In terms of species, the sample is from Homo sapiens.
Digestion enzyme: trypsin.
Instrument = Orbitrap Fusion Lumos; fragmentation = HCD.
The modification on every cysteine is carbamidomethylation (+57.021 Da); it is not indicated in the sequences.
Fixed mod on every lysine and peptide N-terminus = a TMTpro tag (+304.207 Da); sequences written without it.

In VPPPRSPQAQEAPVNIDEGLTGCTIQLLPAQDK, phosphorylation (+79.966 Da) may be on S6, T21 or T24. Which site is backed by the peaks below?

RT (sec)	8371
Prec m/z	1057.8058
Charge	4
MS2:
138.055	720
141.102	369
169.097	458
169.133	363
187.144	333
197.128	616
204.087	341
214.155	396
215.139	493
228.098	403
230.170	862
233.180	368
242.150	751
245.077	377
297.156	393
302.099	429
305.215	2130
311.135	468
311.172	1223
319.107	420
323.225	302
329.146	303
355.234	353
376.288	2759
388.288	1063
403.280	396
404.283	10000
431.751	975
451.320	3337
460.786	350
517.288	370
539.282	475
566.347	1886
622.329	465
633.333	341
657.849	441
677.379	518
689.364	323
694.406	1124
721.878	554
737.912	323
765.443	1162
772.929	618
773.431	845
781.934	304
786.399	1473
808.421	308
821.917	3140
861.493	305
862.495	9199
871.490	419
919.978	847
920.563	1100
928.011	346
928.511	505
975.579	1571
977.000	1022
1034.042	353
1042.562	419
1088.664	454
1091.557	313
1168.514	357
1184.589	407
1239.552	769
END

It sits on S6: VPPPRS[Phospho]PQAQEAPVNIDEGLTGCTIQLLPAQDK. A modification at S6 accounts for b11++ at 786.399, b12++ at 821.917 and b15++ at 977.000, whereas one at T21 does not. b11++ at 786.399, b12++ at 821.917 and b15++ at 977.000 can be explained by S6 but not by T24.

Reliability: 99%
Annotation: 404.283: b1+, 862.495: y5+, 451.320: y1+, 821.917: b12++, 376.288: a1+, 305.215: whole tag, 566.347: y2+, 975.579: y6+, 786.399: b11++, 311.172: internal PVN, 765.443: y4+, 694.406: y3+, 920.563: b6-H3PO4+, 977.000: b15++, 431.751: y5++, 919.978: b14++, 773.431: b12-H3PO4++ isotope, 242.150: internal IQ, 772.929: b12-H3PO4++, 197.128: internal PV, 721.878: b10++, 677.379: y3-NH3+, 928.511: b15-H3PO4++ isotope, 215.139: internal LT, 539.282: internal PVNID, 311.135: internal AQE-H2O, 622.329: b8++, 169.097: internal AP, 1088.664: y7+, 657.849: b9++, 302.099: internal DEG, 319.107: internal TGC, 214.155: internal IQ-CO, 297.156: internal PQA, 245.077: internal DE, 141.102: internal AP-CO, 169.133: internal PV-CO, 355.234: internal IQL, 460.786: b6-H3PO4++, 928.011: b15-H3PO4++, 187.144: internal LT-CO, 329.146: internal AQE